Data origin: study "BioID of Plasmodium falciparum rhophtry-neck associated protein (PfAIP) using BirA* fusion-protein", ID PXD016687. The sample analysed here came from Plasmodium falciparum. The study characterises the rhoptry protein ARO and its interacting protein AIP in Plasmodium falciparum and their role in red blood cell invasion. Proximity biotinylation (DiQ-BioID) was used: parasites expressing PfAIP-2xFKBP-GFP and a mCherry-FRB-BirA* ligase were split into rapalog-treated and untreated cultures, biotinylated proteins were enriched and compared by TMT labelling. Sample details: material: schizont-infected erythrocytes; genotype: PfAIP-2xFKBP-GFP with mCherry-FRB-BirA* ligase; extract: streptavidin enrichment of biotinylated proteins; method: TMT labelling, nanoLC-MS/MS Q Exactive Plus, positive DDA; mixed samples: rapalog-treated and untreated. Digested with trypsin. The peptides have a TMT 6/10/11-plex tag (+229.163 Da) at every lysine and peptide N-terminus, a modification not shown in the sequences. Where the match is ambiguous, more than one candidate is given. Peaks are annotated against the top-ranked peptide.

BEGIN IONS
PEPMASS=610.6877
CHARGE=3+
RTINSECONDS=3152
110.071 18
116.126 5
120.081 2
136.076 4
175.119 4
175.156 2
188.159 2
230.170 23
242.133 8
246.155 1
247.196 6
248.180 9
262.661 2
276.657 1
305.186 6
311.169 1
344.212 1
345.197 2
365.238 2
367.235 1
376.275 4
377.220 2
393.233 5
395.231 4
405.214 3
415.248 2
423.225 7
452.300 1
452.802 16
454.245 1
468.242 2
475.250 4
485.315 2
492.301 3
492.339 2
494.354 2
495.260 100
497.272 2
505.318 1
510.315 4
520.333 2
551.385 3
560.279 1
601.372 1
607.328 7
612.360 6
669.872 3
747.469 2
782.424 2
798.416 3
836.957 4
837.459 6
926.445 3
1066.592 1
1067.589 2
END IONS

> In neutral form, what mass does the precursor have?
Result 1829.041 Da; calc: (m/z − 1.00728) × 3.

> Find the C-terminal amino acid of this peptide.
The residue is lysine (K).

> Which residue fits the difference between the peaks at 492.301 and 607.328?
The spacing comes out at 115.027. That corresponds to asparagine (N) with deamidation, residue mass 115.027.

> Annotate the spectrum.
376.275 y1 +K | 452.802 y4²⁺ +GNK | 510.315 y5²⁺ +N[Deamidated] | 612.360 y7²⁺ +GF | 669.872 y8²⁺ +N[Deamidated] | 393.233 b1 +Y | 492.301 b2 +V | 607.328 b3 +N[Deamidated] | 926.445 b6 +GFN[Deamidated] | 365.238 a1 | 120.081 F immonium | 136.076 Y immonium | 230.170 whole tag

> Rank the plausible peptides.
YVN[Deamidated]GFN[Deamidated]GNKK 0.99

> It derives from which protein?
Serine esterase, putative (PF3D7_1116100, C6S3F2), residues 1197 to 1206.

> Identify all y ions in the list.
y1, y4, y5, y7 and y8.

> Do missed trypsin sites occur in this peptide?
Missed after K9; count 1.

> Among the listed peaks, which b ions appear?
b1, b2, b3 and b6.